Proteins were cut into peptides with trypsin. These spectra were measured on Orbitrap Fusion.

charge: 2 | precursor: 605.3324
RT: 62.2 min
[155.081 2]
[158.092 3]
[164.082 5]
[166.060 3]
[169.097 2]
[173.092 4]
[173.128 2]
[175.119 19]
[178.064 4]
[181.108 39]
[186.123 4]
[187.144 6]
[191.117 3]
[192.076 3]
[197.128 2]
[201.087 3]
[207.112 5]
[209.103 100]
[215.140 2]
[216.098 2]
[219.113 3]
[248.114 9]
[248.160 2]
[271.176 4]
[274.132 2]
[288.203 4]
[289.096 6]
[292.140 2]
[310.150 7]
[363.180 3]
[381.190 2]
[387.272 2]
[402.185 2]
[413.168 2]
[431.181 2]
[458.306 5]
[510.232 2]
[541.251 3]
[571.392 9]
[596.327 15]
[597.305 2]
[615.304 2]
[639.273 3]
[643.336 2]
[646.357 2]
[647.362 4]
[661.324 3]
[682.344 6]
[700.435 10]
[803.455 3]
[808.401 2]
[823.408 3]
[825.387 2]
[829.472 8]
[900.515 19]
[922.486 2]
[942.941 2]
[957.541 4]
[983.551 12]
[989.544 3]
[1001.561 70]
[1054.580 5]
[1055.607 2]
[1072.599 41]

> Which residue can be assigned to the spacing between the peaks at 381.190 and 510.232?
The residue mass of glutamate (E) is 129.043, which matches the gap of 129.042.

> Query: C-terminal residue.
R = arginine.

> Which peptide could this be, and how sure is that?
- HATAEEIAVLR, high

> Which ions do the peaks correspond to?
175.12: y1
288.20: y2
387.27: y3
458.31: y4
571.39: y5
700.44: y6
829.47: y7
900.52: y8
1001.56: y9
1072.60: y10
209.10: b2
310.15: b3
381.19: b4
510.23: b5
639.27: b6
158.09: y1-NH3
271.18: y2-NH3
983.55: y9-H2O
1054.58: y10-H2O
292.14: b3-H2O
363.18: b4-H2O
181.11: a2
596.33: precursor-H2O^2
155.08: internal AT-H2O
173.09: internal AT
201.09: internal AE

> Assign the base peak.
The peak at m/z 209.103 comes from b2, that is, the first 2 residues (HA), charge 1+.